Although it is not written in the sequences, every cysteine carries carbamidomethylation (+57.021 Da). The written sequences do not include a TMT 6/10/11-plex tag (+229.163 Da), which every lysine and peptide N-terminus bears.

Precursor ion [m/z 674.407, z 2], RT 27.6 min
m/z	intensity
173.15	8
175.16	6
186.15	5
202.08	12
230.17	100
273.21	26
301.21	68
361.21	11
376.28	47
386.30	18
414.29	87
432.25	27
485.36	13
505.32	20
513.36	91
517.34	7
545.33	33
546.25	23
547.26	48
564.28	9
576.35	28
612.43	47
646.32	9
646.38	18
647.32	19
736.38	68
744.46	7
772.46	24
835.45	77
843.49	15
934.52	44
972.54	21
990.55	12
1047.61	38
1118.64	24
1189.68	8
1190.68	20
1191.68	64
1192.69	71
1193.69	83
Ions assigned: {"y1": 376.28, "y2": 505.32, "y3": 576.35, "y4": 736.38, "y5": 835.45, "y6": 934.52, "y7": 1047.61, "b1": 301.21, "b2": 414.29, "b3": 513.36, "b4": 612.43, "b5": 772.46, "b6": 843.49, "b7": 972.54, "a1": 273.21, "a2": 386.30, "a3": 485.36, "a5": 744.46, "tag ion": 230.17}
Peptide matches:
1) ALVVCAEK	very strong
Calculated mass: 1346.7998 Da | Share of listed intensity explained: 62% | Cleavages seen: 7 of 7 | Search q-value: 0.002 | Protein match: Ketoacyl-ACP synthase III (EU348_10565, A0A411DMQ1)

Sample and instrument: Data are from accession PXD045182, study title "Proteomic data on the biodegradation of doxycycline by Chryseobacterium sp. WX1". Species of origin: Chryseobacterium sp. P567. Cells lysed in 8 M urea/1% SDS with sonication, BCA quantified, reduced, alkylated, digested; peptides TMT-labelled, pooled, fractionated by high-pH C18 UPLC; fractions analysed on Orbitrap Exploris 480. Conditions of this sample: strain: WX1; material: cells; time: 24 h; medium: doxycycline degradation medium. Peptides were produced with trypsin as the protease. The mass spectrometer used was Orbitrap Exploris 480, with HCD as the fragmentation method.